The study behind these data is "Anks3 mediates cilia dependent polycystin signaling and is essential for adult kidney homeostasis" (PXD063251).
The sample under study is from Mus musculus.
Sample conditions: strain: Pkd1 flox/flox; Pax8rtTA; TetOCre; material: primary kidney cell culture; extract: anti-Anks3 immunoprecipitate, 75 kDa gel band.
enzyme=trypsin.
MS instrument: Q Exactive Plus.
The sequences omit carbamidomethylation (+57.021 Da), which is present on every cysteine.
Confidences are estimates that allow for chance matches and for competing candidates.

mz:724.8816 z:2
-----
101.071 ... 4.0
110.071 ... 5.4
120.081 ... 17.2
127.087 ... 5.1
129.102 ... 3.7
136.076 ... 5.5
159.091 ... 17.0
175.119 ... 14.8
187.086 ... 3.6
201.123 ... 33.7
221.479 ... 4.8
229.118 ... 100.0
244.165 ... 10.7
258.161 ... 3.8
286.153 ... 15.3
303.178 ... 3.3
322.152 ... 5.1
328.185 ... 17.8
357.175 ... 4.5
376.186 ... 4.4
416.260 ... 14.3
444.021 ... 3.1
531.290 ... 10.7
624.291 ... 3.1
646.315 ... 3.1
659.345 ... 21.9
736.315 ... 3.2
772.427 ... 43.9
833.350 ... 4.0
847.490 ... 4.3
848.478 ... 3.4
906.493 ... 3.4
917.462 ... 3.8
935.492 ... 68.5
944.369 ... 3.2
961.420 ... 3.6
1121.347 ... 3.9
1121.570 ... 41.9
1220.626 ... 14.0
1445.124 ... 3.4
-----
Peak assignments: y1 = 175.119, y2 = 303.178, y3 = 416.260, y4 = 531.290, y5 = 659.345, y6 = 772.427, y7 = 935.492, y8 = 1121.570, y9 = 1220.626, b2 = 229.118, b3 = 328.185, y2-NH3 = 286.153, a2 = 201.123, internal IQD = 357.175, immonium Q = 101.071, immonium Y = 136.076, immonium W = 159.091
Best match: VEVWYIQDLQR 99%
Mods: none
Mass error: +1.9 ppm
Bonds covered: 9 of 10
From protein: Villin-like protein (Vill, Q91YD6)
Protein positions: 393-403
Measured neutral mass: 1447.749 Da
Order not shown by the fragments: V1-E2